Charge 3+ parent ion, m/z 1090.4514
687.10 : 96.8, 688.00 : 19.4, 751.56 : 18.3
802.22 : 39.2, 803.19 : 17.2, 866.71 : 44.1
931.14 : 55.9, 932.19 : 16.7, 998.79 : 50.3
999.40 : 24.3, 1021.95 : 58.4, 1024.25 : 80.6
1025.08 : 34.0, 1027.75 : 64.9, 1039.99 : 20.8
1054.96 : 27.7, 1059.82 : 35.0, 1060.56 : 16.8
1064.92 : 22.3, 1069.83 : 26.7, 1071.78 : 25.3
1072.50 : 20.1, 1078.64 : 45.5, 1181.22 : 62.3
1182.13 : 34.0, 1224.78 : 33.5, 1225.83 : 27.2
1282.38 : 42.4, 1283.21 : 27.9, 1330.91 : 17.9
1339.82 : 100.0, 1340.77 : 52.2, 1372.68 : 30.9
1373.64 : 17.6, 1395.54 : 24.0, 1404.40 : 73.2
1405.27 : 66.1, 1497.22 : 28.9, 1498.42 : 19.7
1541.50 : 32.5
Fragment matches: 802.22 (y14^2+), 866.71 (y15^2+), 1024.25 (y17^2+), 1059.82 (y18^2+), 1224.78 (y21^2+), 1282.38 (y22^2+), 1339.82 (y23^2+), 1404.40 (y24^2+), 998.79 (y25^3+), 1541.50 (y26^2+), 1395.54 (y24-H2O^2+)
ID: TSSWEDDSWGAWEETEPREPEEEGN(+0.98)TSK, probability 0.80 / TSSWEDDSWGAWEETEPREPEEEGNTSK picked at isotope +1, probability 0.05
Protein match: Rab3 GTPase-activating protein non-catalytic subunit (Rab3gap2, Q8BMG7) | Residues: 40-67

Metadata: The sample derives from Mus musculus. The sample was digested using trypsin. How were the spectra acquired? On LTQ Orbitrap, using CID. MS2 resolution: low (0.5 m/z tolerance).